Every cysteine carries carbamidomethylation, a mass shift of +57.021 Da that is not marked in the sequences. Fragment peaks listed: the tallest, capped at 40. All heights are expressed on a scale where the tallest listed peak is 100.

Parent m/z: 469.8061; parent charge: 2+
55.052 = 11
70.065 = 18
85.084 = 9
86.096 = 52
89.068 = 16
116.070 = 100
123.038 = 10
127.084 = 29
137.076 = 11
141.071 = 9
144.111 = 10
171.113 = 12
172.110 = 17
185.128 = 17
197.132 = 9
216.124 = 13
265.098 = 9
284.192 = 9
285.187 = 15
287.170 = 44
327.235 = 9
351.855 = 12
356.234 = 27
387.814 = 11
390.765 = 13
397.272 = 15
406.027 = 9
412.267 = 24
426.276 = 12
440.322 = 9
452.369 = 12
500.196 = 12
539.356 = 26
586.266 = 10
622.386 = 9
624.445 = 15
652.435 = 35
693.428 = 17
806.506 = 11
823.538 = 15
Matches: {"IGLALALK[Carbamyl]P": "leaning, 80%", "LGLALALK[Carbamyl]P": "doubtful, 10%"}
The sequence fits with Ile and with Leu.
Peak labels, taking the likeliest candidate: P immonium 70.07, L/I immonium 86.10, y1 116.07, b2 171.11, int LA 185.13, b3 284.19, y2 287.17, b8^2 412.27, b6 539.36, a7 624.45, b7 652.44, b8-NH3 806.51, b8 823.54

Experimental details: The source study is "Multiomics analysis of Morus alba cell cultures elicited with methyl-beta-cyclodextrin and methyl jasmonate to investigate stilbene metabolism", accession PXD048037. The biological material was derived from Morus alba. Recorded for this sample: material: suspension culture cells; extract: total protein, phenol extraction, tryptic digest. Enzyme: trypsin. Instrument: 6550 iFunnel Q-TOF LC/MS; fragmentation: CID.